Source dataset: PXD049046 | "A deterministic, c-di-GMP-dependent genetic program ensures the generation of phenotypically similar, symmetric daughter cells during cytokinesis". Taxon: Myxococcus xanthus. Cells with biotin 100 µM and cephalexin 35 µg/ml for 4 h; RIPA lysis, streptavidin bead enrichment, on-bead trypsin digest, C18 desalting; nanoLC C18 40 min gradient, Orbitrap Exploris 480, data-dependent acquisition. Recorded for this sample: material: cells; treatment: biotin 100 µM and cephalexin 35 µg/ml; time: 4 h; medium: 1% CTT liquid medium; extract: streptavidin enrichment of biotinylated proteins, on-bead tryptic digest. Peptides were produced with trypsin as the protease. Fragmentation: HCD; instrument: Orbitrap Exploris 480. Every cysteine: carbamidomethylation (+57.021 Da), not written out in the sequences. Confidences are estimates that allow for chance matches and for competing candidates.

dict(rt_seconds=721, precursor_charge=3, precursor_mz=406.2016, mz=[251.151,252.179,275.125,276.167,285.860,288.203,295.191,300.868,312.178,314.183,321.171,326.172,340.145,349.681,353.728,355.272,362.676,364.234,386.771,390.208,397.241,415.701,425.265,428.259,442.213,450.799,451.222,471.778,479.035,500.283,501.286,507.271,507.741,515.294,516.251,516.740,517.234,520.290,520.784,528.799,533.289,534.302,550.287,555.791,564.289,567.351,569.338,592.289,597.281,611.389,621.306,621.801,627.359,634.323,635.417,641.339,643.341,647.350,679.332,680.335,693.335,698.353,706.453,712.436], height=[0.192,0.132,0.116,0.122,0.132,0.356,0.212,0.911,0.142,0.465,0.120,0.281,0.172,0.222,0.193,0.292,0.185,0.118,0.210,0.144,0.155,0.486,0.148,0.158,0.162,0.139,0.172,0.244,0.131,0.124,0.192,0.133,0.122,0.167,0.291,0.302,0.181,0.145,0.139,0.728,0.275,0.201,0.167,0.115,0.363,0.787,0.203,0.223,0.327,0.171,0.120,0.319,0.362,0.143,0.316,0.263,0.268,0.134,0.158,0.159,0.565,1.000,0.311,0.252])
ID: ALMAHTQMSAR - 90%
Error: -1.9 ppm
Share of listed intensity explained: 13%
Cleavages seen: 5 of 10
Source protein: ATP-dependent protease subunit HslV (hslV, Q84F94)
Species: Myxococcus xanthus
Neutral mass: 1215.583 Da
Peak annotations:
  693.335 y6
  415.701 y7 2+
  516.740 y9 2+
  592.289 y5
  451.222 y8 2+
  442.213 y8-H2O 2+
  507.741 y9-H2O 2+